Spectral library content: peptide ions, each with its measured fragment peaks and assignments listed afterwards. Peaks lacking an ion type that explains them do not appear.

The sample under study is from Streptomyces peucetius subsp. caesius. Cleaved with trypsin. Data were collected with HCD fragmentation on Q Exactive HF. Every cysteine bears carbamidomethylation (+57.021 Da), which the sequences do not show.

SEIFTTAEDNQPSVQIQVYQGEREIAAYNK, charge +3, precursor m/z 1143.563
<pre>
2193.16=0.27 <y(19)>
1910.01=0.18 <y(16)>
1781.90=0.17 <y(15)>
1668.84=0.28 <y(14)>
1541.76=0.20 <y(27)-17(2+)>
1540.79=0.19 <y(13)>
1476.71=0.11 <y(26)(2+)>
1441.71=0.33 <y(12)>
1426.19=0.14 <y(25)(2+)>
1375.70=0.15 <y(24)(2+)>
1340.65=0.24 <y(23)(2+)+i>
1340.15=0.12 <y(23)(2+)>
1331.64=0.10 <y(23)-17(2+)>
1278.63=0.14 <y(11)>
1275.63=0.14 <y(22)(2+)>
1218.13=0.16 <y(21)(2+)>
1152.60=0.18 <y(20)-17(2+)>
1150.59=0.21 <y(10)>
1097.07=1.00 <y(19)(2+)>
1088.55=0.13 <y(19)-17(2+)>
1048.53=0.08 <y(18)(2+)>
1005.03=0.08 <y(17)(2+)>
964.52=0.14 <y(8)>
732.36=0.09 <b(7)-18>
661.32=0.09 <b(6)-18>
653.36=0.10 <int(PSVQIQ)>
578.28=0.09 <b(5)>
567.29=0.14 <y(10)-17(2+)>
566.30=0.29 <y(5)>
560.27=0.13 <b(5)-18>
525.30=0.10 <int(PSVQI)>
495.26=0.37 <y(4)>
477.24=0.12 <b(4)>
449.24=0.10 <a(4)>
424.22=0.29 <y(3)>
412.22=0.20 <int(QPSV)>
330.17=0.77 <b(3)>
312.16=0.11 <b(3)-18>
284.16=0.09 <int(PSV)>
261.16=0.38 <y(2)>
249.12=0.14 <int(FT)>
</pre>
Confidence: very strong

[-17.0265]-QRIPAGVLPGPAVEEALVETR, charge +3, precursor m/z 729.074
<pre>
1367.72=0.28 <y(13)>
1270.67=0.16 <y(12)>
1239.71=0.05 <b(13)>
1213.65=0.14 <y(11)>
1211.73=0.05 <a(13)>
1140.66=0.12 <b(12)>
1116.59=0.11 <y(10)>
1045.55=0.25 <y(9)>
972.56=0.27 <b(10)>
946.48=0.55 <y(8)>
944.56=0.04 <a(10)>
928.48=0.04 <y(8)-18>
818.49=1.00 <b(8)>
817.44=0.31 <y(7)>
799.42=0.06 <y(7)-18>
790.49=0.56 <a(8)>
705.41=0.63 <b(7)>
688.40=0.28 <y(6)>
684.37=0.18 <y(13)(2+)>
677.41=0.29 <a(7)>
617.36=0.21 <y(5)>
606.34=0.22 <b(6)>
551.28=0.07 <int(PGPAVE)>
504.28=0.24 <y(4)>
422.24=0.14 <int(PGPAV)>
405.21=0.20 <y(3)>
397.21=0.07 <int(PAVE)>
381.22=0.06 <b(3)>
325.19=0.05 <int(PAGV)>
323.17=0.36 <int(PGPA)>
276.17=0.38 <y(2)>
268.17=0.09 <int(LPG)>
268.14=0.05 <b(2)>
252.13=0.10 <int(PGP)>
229.12=0.05 <int(VE)>
226.12=0.12 <int(PAG)>
201.12=0.08 <int(VE-28)>
175.12=0.16 <y(1)>
171.11=0.04 <int(AV)>
169.10=0.19 <int(PA)>
158.09=0.04 <y(1)-17>
155.08=0.17 <int(PG)>
</pre>
Confidence: very strong

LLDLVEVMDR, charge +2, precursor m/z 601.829
<pre>
1089.55=0.06 <y(9)>
976.48=0.36 <y(8)>
861.45=0.22 <y(7)>
748.37=0.30 <y(6)>
649.30=0.34 <y(5)>
631.29=0.05 <y(5)-18>
520.26=0.16 <y(4)>
441.27=0.03 <int(LDLV)>
421.19=0.05 <y(3)>
404.16=0.03 <y(3)-17>
342.20=0.42 <b(3)>
328.19=0.09 <int(DLV)>
273.12=0.03 <y(2)-17>
229.12=0.12 <int(LD)>
227.18=0.20 <b(2)>
213.16=0.05 <int(LV)>
201.12=0.11 <int(LD-28)>
199.18=0.61 <a(2)>
185.17=0.05 <int(LV-28)>
175.12=0.37 <y(1)>
158.09=0.05 <y(1)-17>
112.09=0.03 <immonium R-17>
104.05=0.03 <immonium M>
102.06=0.03 <immonium E>
86.10=1.00 <immonium L/I>
84.04=0.06 <immonium E-18>
</pre>
Confidence: very strong

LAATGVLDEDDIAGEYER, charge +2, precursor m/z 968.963
<pre>
1752.80=0.06 <y(16)>
1681.75=0.10 <y(15)>
1580.71=0.32 <y(14)>
1523.67=0.14 <y(13)>
1424.62=1.00 <y(12)>
1311.53=0.66 <y(11)>
1196.50=0.31 <y(10)>
1178.48=0.05 <y(10)-18>
1067.47=0.24 <y(9)>
952.43=0.26 <y(8)>
837.41=0.32 <y(7)>
724.33=0.35 <y(6)>
653.29=0.25 <y(5)>
513.31=0.13 <b(6)>
495.29=0.18 <b(6)-18>
485.31=0.10 <a(6)>
467.23=0.20 <y(3)>
414.23=0.05 <b(5)>
396.22=0.06 <b(5)-18>
386.24=0.06 <a(5)>
339.20=0.06 <b(4)-18>
329.18=0.10 <int(ATGV)>
304.16=0.10 <y(2)>
301.15=0.07 <int(AATG)>
270.18=0.05 <int(GVL)>
258.14=0.15 <int(TGV)>
256.17=0.14 <b(3)>
244.13=0.05 <int(AAT)>
230.11=0.05 <int(ATG)>
212.10=0.06 <int(ATG-18)>
185.13=0.34 <b(2)>
175.12=0.21 <y(1)>
173.09=0.07 <int(AT)>
157.13=0.09 <a(2)>
</pre>
Confidence: very strong

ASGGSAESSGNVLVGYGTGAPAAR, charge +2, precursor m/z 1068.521
<pre>
1705.85=0.10 <y(18)>
1576.81=0.29 <y(17)>
1489.77=0.19 <y(16)>
1402.74=0.22 <y(15)>
1345.72=0.09 <y(14)>
1231.67=0.15 <y(13)>
1132.61=0.45 <y(12)>
1019.53=0.43 <y(11)>
1004.42=0.08 <b(12)>
987.41=0.03 <b(12)-17>
920.46=1.00 <y(10)>
905.36=0.03 <b(11)>
863.44=0.13 <y(9)>
700.38=0.35 <y(8)>
643.35=0.06 <y(7)>
629.25=0.04 <b(8)-18>
560.23=0.05 <b(7)>
542.31=0.11 <y(6)>
542.22=0.06 <b(7)-18>
485.28=0.05 <y(5)>
431.19=0.04 <b(6)>
414.25=0.38 <y(4)>
413.18=0.08 <b(6)-18>
403.19=0.04 <a(6)>
397.22=0.08 <y(4)-17>
360.15=0.03 <b(5)>
342.14=0.08 <b(5)-18>
288.12=0.04 <int(SAE)>
273.12=0.03 <b(4)>
255.11=0.03 <b(4)-18>
246.16=0.03 <y(2)>
240.13=0.04 <int(APA)>
202.08=0.04 <int(SGG)>
201.09=0.04 <int(AE)>
198.09=0.02 <b(3)-18>
175.12=0.11 <y(1)>
159.08=0.03 <b(2)>
</pre>
Confidence: very strong